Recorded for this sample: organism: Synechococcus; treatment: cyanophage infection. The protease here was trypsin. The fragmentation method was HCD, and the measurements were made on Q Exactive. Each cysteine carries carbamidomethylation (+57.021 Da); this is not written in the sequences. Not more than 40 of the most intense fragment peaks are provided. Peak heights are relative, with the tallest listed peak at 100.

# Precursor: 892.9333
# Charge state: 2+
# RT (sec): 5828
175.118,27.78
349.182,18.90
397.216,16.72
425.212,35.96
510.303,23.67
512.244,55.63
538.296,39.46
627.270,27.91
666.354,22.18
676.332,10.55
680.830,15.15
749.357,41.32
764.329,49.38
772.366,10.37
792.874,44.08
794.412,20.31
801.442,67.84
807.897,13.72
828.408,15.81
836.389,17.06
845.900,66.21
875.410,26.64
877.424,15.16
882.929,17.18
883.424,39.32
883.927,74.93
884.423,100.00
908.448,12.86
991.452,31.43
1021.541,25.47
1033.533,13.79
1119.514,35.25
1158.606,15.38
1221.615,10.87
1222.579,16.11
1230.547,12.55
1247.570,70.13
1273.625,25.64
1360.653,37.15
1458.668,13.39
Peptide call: LSSHLQQNIHDYSSR (0.99)
Chemical formula: C75H117N25O26
Monoisotopic mass: 1783.8602 Da
Precursor error: -4.5 ppm
Bond coverage: 13 of 14
Precursor neutral mass: 1783.852 Da
Order not shown by the fragments: none
Ions assigned: 175.118 [y1]; 349.182 [y3]; 397.216 [a4]; 425.212 [b4]; 510.303 [a5]; 512.244 [y4]; 538.296 [b5]; 627.270 [y5]; 666.354 [b6]; 680.830 [y11 2+]; 749.357 [y12 2+]; 764.329 [y6]; 792.874 [y13 2+]; 794.412 [b7]; 836.389 [y14 2+]; 883.927 [p-H2O 2+]; 884.423 [p-NH3 2+]; 908.448 [b8]; 991.452 [y8]; 1021.541 [b9]; 1119.514 [y9]; 1158.606 [b10]; 1230.547 [y10-NH3]; 1247.570 [y10]; 1273.625 [b11]; 1360.653 [y11]